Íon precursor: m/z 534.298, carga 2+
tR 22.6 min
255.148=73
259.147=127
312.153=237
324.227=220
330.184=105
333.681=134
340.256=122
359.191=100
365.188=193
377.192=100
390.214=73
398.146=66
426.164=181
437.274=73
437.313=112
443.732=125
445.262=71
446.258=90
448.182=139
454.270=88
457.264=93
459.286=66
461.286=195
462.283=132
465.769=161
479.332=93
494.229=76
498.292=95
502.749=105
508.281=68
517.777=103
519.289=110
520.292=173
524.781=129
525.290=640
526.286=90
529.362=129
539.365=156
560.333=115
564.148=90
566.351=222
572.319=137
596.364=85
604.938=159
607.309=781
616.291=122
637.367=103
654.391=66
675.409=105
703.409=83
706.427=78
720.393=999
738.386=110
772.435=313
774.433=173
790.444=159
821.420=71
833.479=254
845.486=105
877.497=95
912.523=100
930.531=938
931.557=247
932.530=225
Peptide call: HPIILESMK [almost certain]
Elemental formula: C48H82N12O13S
Monoisotopic mass: 1066.5845 Da
Precursor neutral mass: 1066.581 Da
Residues the ladder does not order: M8-K9
Peaks accounted for: 324.23 = int. PII | 340.26 = int. IIL | 365.19 = y(3) | 437.31 = int. PIIL | 461.29 = b(4) | 465.77 = y(8)++ | 494.23 = y(4) | 525.29 = prec-H2O++ | 566.35 = int. PIILE | 607.31 = y(5) | 703.41 = b(6) | 720.39 = y(6) | 772.44 = b(7)-H2O | 790.44 = b(7) | 833.48 = y(7) | 912.52 = y(8)-H2O | 930.53 = y(8)

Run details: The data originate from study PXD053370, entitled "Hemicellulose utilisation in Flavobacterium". The sample was taken from Flavobacterium sp. F52. Conditions of this sample: material: whole cells; medium: minimal A medium with glucose. The protein sample was treated with trypsin for digestion. Spectra were acquired on Orbitrap Fusion.